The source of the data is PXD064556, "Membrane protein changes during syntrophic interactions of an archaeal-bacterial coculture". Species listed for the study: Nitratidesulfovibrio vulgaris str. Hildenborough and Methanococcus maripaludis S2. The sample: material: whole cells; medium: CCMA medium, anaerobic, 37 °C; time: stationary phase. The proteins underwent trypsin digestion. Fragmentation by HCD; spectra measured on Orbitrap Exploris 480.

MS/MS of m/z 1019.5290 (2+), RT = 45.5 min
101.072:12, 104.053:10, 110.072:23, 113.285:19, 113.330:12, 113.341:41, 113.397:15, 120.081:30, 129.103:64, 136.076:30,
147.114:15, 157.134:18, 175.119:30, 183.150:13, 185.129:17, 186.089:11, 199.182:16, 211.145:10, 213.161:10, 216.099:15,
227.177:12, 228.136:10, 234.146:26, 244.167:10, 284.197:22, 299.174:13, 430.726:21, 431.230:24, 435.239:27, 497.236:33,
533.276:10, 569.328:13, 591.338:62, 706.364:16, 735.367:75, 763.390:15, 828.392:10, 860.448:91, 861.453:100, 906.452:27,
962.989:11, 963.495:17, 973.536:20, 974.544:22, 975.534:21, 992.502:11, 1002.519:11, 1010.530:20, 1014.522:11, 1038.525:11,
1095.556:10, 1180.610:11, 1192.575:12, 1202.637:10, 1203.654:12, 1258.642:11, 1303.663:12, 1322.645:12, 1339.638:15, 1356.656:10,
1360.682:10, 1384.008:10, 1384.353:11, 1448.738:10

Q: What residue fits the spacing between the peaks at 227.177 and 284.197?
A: Subtraction gives 57.020, which matches the residue mass of glycine (G) (57.021).

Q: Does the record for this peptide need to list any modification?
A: No reportable modification.

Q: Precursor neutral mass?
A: In daltons, 2037.043, from (m/z − 1.00728) × 2.

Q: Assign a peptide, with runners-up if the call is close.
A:
  IIGVADIFTAMAEDRPYR, probability 0.99

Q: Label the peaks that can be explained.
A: 104.053 (Imm-M) | 120.081 (Imm-F) | 136.076 (Imm-Y) | 175.119 (y1) | 199.182 (a2) | 227.177 (b2) | 228.136 (GVA internal) | 284.197 (b3) | 435.239 (y3) | 569.328 (b6) | 591.338 (y4) | 706.364 (y5) | 735.367 (y12²⁺) | 828.392 (y14²⁺) | 906.452 (y7) | 962.989 (y17²⁺) | 963.495 (y17²⁺ M+1) | 1010.530 (precursor-H2O²⁺) | 1203.654 (b12) | 1356.656 (y11)

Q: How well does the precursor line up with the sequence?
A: Error in ppm: +4.0 (calculated m/z 1019.5249).